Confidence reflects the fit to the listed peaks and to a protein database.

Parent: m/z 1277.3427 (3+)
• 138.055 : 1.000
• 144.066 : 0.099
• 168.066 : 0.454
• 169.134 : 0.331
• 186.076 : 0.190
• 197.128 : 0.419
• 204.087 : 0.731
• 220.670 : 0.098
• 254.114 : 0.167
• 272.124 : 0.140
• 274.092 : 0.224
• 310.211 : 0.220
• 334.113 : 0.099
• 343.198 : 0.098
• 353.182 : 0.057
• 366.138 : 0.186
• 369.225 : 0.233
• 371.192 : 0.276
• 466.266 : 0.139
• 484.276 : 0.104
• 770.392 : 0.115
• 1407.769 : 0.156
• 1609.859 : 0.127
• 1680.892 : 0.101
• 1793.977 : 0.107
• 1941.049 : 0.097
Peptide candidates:
1) SSPVIIDASTAIDAPSNLHFLATTPNSLLISWQPPR, 90%
Molecular formula: C173H273N45O53 | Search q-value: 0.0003 | Source protein: Fibronectin (FN1, Q28377) | Neutral mass: 3829.006 Da
Fragment ions:
369.225  y3+
770.392  y6+
1407.769  y12+
1609.859  y14+
1680.892  y15+
1793.977  y16+
1941.049  y17+
272.124  b3+
371.192  b4+
484.276  b5+
254.114  b3-H2O+
353.182  b4-H2O+
466.266  b5-H2O+
343.198  a4+
310.211  int. PVI

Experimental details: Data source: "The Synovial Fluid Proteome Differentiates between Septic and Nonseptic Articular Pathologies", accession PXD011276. The sample is from Equus caballus. Sample conditions: material: synovial fluid; health: osteoarthritis; extract: ProteoMiner low-abundance protein enrichment, on-bead tryptic digest. Digestion of the proteins employed trypsin. Instrument | Q Exactive.